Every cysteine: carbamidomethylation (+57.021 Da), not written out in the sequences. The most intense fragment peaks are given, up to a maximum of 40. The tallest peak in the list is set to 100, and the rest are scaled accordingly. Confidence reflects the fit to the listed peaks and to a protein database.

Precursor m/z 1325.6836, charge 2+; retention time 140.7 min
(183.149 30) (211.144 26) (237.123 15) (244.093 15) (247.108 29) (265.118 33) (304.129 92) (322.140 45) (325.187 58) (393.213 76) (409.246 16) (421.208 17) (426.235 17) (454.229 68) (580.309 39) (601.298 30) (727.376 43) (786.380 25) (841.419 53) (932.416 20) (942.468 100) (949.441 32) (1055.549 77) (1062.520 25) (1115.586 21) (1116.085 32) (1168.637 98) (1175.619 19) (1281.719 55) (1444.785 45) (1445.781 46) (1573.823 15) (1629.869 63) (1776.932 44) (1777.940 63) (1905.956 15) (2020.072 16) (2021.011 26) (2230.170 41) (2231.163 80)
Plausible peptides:
#1 YTGVPLNEFGQYILLTNFGNYVK [very strong]
Modifications: none | Error: +1.8 ppm | Intensity explained: 87% | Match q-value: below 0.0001 | Neutral mass: 2649.353 Da | Order not fixed by the main ion series: Y1-T2, P5-E8, G10-Q11, G19-N20, Y21-K23
Assigned peaks:
183.15  internal PL-CO
211.14  internal PL
237.12  a2
244.09  internal NE
247.11  b2-H2O
265.12  b2
304.13  b3-H2O
322.14  b3
325.19  internal PLN
393.21  a4
409.25  y3
421.21  b4
454.23  internal PLNE
580.31  y5
601.30  internal PLNEF
727.38  y6
841.42  y7
942.47  y8
1055.55  y9
1115.59  y19 2+
1116.09  y19 2+ iso1
1168.64  y10
1281.72  y11
1444.79  y12
1445.78  y12 iso1
1629.87  y14
1776.93  y15
1777.94  y15 iso1
2230.17  y19
2231.16  y19 iso1

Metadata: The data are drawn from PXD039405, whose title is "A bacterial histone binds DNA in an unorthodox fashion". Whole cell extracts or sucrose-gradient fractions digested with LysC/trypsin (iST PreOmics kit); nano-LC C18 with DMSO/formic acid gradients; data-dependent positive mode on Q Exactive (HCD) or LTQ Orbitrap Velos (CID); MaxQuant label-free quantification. The sample: organism: Bdellovibrio bacteriovorus; material: cells; extract: whole cell extract; method: Q Exactive, HCD, 120 min gradient. The proteins had been digested by trypsin. The peptide ions were fragmented by HCD.